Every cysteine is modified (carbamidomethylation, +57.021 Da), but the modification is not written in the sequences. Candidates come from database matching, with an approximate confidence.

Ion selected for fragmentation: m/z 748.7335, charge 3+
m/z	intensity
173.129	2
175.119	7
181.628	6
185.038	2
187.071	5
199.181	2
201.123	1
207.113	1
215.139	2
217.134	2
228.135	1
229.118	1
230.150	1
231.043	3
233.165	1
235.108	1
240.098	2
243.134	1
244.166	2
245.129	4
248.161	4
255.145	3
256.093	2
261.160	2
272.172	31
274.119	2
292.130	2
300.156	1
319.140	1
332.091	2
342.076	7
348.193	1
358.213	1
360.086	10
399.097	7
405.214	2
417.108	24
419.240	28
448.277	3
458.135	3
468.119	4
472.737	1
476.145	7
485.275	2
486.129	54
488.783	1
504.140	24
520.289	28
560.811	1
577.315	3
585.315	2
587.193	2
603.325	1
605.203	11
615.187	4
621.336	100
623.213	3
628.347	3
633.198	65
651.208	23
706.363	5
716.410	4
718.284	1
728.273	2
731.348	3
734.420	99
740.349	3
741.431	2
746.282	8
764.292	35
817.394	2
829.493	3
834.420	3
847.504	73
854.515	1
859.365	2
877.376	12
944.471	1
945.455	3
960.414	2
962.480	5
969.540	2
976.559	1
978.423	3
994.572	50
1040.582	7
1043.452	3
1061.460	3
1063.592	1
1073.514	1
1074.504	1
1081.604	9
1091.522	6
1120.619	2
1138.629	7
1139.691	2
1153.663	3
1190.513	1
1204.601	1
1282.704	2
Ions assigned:
ion	m/z
y2	248.161
y4	448.277
y5	577.315
y6	706.363
y7	834.420
y8	962.480
y9	1091.522
y10	1204.601
b2	230.150
b6	628.347
b7	741.431
b8	854.515
b9	969.540
b9 2+	485.275
b10	1040.582
b11	1153.663
b12	1282.704
y7-NH3	817.394
y8-H2O	944.471
y8-NH3	945.455
y8-H2O 2+	472.737
y9-H2O	1073.514
y9-NH3	1074.504
Match: KTPMGIILDALEQQEESITK (highly likely)
Molecular formula: C97H166N24O34S; Theoretical neutral mass: 2243.1719 Da; Precursor error: +3.0 ppm; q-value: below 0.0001; From protein: PRA1 family protein (Arl6ip5, G3GS61); Species: Cricetulus griseus; Neutral mass: 2243.179 Da; Residues the ladder does not order: K1-T2, P3-I6, S17-I18, T19-K20

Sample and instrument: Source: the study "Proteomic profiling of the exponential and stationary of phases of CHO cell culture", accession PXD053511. Sample from Cricetulus griseus. The enzyme used for digestion was trypsin. Acquisition: HCD on Orbitrap Eclipse.